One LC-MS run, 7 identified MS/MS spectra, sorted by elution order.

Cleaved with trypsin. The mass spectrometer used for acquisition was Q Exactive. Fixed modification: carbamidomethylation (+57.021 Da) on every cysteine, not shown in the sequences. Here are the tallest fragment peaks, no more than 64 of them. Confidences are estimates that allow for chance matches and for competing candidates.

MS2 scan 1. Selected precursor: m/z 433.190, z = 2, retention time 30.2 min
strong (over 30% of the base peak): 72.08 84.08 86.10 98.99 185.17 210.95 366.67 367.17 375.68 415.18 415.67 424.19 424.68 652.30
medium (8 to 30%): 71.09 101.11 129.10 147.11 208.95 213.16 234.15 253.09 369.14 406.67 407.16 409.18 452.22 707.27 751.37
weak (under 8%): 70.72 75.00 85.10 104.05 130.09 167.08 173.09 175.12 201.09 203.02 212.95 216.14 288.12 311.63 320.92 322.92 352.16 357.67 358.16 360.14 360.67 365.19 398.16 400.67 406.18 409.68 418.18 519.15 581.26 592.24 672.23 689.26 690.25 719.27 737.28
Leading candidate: DHIDLSK with a calcium ion in place of two protons (+37.947 Da); the site is not settled - probable
Peak identities:
Imm-K-NH3	84.08
Imm-L/I	86.10
Imm-K	101.11
y1-H2O+	129.10
y1-NH3+	130.09
y1+	147.11
y2-H2O+	216.14
y2+	234.15
b2+	253.09
b6++	360.14
y6-H2O++	366.67
y6-NH3++	367.17
y6++	375.68
prec-H2O++	424.19
prec-NH3++	424.68
b4+	519.15
b6+	719.27

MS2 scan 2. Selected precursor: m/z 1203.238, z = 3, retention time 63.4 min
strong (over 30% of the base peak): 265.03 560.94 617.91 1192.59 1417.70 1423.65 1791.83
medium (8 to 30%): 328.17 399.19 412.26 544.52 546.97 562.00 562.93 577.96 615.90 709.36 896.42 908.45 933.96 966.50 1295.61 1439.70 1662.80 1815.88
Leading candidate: REPAAEQQQQEQPAAEPEATPQPEPQAEEPAPK isolated at M+1 - probable
Bonds covered: 8 of 32
Peak identities:
int. PEAT	399.19
y4+	412.26
y13++	709.36
b16++	896.42
y17++	908.45
y9+	966.50
y11+	1192.59
b11+	1295.61
y13+	1417.70
b12+	1423.65
b15+	1662.80
b16+	1791.83
y17+	1815.88

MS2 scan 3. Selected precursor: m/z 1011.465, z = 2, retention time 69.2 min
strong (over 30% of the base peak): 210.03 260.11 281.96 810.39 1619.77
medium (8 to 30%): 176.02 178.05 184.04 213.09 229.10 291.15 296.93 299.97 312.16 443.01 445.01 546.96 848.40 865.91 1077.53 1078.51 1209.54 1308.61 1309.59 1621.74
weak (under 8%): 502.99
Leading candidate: AAMQPDVVMTEDEKEAEK isolated at M+1 - probable
Bonds covered: 5 of 17
Peak identities:
int. PDV	312.16
y14++	810.39
y7+	848.40
y15-NH3++	865.91
y9+	1078.51
y10+	1209.54
y11+	1308.61
y14+	1619.77

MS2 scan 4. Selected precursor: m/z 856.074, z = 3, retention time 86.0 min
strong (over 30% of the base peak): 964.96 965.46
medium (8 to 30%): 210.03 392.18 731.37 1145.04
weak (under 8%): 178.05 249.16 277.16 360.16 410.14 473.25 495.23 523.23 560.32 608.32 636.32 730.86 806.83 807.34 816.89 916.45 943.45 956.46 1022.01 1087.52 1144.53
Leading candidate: LYDMLPAGAGDSSEGRTPADNATVR isolated at M+2 - probable
Bonds covered: 8 of 24
Peak identities:
a2+	249.16
b2+	277.16
int. DML	360.16
b3+	392.18
int. YDM	410.14
a4+	495.23
b4+	523.23
y5+	560.32
a5+	608.32
b5+	636.32
y14++	730.86
y14++ isotope	731.37
y16++	816.89
y19++	916.45
y20-NH3++	956.46
y20++	964.96
y20++ isotope	965.46
y23++	1144.53

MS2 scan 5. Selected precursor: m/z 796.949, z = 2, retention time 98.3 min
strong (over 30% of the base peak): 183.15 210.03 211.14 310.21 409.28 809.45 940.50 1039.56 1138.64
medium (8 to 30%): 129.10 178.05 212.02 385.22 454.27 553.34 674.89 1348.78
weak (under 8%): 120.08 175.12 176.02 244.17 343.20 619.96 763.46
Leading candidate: SGVPIVVMPLDVTHK isolated at M+1 - probable
Bonds covered: 6 of 14
Peak identities:
y1-H2O+	129.10
int. PI-CO	183.15
int. PI	211.14
int. VPI	310.21
y3+	385.22
int. VPIV	409.28
b5+	454.27
b6+	553.34
y12++	674.89
y7+	809.45
y8+	940.50
y9+	1039.56
y10+	1138.64
y12+	1348.78

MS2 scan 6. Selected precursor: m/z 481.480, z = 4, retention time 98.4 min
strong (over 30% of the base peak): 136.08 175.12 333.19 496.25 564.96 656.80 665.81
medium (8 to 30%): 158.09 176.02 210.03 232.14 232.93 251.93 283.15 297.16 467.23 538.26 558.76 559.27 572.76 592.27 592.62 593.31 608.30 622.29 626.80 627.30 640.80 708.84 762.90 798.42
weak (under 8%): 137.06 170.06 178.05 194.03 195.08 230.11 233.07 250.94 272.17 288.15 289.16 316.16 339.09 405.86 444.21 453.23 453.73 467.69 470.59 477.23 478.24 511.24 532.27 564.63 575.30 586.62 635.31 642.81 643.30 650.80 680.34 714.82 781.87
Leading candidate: FYDLNKDPIVSPYTGR plus a calcium ion in place of two protons (+37.947 Da), site not determined - probable
Peak identities:
Imm-Y	136.08
y1-NH3+	158.09
y1+	175.12
y2+	232.14
a2+	283.15
y5-H2O++	288.15
y5++	297.16
y3-NH3+	316.16
y3+	333.19
b7++	467.69
y4-H2O+	478.24
y4+	496.25
y14+++	538.26
b9++	572.76
y5-H2O+	575.30
y15+++	592.62
y5+	593.31
b10++	622.29
b11-H2O++	656.80
b11++	665.81
y6+	680.34

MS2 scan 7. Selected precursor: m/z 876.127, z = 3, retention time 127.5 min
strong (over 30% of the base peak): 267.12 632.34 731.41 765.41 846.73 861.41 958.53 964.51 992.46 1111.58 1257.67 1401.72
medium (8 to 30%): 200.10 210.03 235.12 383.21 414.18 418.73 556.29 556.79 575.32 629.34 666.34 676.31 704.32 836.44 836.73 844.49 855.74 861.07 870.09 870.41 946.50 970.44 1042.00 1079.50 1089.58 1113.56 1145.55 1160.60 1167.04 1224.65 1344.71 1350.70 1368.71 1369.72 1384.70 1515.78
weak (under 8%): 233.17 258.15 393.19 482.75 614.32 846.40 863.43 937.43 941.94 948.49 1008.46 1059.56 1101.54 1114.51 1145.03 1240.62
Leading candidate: HPGNLFVAQFIGSPAMNIVGGTIER isolated at M+1 - confident
Bonds covered: 16 of 24
Peak identities:
int. AQ	200.10
b2+	235.12
int. IGS	258.15
b7++	383.21
int. PAMN	414.18
b8++	418.73
b9++	482.75
b10++	556.29
b10++ isotope	556.79
y5+	575.32
y12++	629.34
y6+	632.34
b6+	666.34
y7+	731.41
b7+	765.41
b8+	836.44
y8+	844.49
b9-H2O+	946.50
y9+	958.53
b9+	964.51
y10+	1089.58
b10+	1111.58
y11+	1160.60
b11+	1224.65
y12+	1257.67
y13+	1344.71
b13-H2O+	1350.70
b13+	1368.71
b13+ isotope	1369.72
y14-NH3+	1384.70
y14+	1401.72